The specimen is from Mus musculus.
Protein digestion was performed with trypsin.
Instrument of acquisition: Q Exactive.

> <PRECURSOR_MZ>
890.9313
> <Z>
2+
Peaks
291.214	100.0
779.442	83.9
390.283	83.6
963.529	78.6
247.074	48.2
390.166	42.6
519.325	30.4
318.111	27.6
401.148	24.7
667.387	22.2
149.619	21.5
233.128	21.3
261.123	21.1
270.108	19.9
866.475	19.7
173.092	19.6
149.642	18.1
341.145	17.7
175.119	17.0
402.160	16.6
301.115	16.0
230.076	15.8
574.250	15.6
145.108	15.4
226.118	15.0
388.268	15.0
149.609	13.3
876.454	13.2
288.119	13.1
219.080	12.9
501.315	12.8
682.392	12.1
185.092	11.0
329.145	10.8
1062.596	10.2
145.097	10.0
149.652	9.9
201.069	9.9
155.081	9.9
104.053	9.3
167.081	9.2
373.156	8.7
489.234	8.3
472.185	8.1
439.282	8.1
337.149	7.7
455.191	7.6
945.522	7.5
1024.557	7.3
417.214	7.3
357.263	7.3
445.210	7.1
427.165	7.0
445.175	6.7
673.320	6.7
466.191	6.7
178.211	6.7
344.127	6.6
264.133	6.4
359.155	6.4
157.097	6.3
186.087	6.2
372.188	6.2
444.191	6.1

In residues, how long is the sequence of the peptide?
15 residues.

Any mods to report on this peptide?
Reportable modification: yes; an iTRAQ 4-plex tag on K15.

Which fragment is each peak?
| m/z | ion |
|---|---|
| 104.053 | imm. M |
| 145.097 | int(AT-28) |
| 145.108 | intact tag |
| 155.081 | int(AT-18) |
| 157.097 | int(PS-28) |
| 167.081 | int(PS-18) |
| 173.092 | int(AT) |
| 185.092 | int(PS) |
| 186.087 | int(AN) |
| 219.080 | a2 |
| 230.076 | int(ND) |
| 233.128 | int(PY-28) |
| 247.074 | b2 |
| 261.123 | int(PY) |
| 270.108 | int(DAT-18) |
| 288.119 | int(DAT) |
| 291.214 | y1 |
| 301.115 | int(AND) |
| 318.111 | b3 |
| 329.145 | int(NDV) |
| 359.155 | int(DATA) |
| 390.166 | int(PYE) |
| 390.283 | y2 |
| 401.148 | b4-18 |
| 402.160 | int(TAND) |
| 445.210 | int(PSPY) |
| 472.185 | b5-18 |
| 489.234 | int(PYEV) |
| 501.315 | y3-18 |
| 519.325 | y3 |
| 574.250 | int(PSPYE) |
| 673.320 | int(PSPYEV) |
| 682.392 | y4 |
| 779.442 | y5 |
| 866.475 | y6 |
| 945.522 | y7-18 |
| 963.529 | y7 |
| 1062.596 | y8 |

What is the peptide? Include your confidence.
MDATANDVPSPYEVK[+144.1021]
Conf.: confident, 99%

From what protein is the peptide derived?
Protein disulfide-isomerase A3 (Pdia3, P27773), residues 434 to 448.

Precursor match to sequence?
The error is +0.5 ppm relative to the theoretical m/z of 890.9308.